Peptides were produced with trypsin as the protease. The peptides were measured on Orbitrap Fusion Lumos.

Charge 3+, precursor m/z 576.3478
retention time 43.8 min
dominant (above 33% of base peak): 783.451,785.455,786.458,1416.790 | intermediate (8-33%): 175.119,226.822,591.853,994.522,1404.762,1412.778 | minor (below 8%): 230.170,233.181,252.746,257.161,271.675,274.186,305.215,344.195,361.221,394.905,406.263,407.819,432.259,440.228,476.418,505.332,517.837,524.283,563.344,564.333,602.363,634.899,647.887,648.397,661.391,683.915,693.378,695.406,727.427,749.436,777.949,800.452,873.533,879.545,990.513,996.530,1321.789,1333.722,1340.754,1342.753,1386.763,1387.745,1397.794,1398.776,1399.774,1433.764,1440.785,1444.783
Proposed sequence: [+304.2071]-TSAEK[+304.2071]GIASVR
Certainty: 90%
Modifications: a TMTpro tag on the N-terminus and a TMTpro tag on K5; Molecular formula: C62[13C]14H133N17[15N]4O23; Precursor error: -1.1 ppm; Explained intensity: 15%; Backbone bonds with an ion: 9 of 10; Observed mass: 1726.022 Da
Annotated peaks: y1 (175.119), y2 (274.186), y3 (361.221), y4 (432.259), y6 (602.363), y7²⁺ (517.837), y10 (1321.789), y10²⁺ (661.391), b1 (406.263), b3 (564.333), b4 (693.378), b5²⁺ (563.344), b6²⁺ (591.853), b7²⁺ (648.397), b8²⁺ (683.915), b9²⁺ (727.427), y2-NH3 (257.161), y3-NH3 (344.195), intact tag (305.215)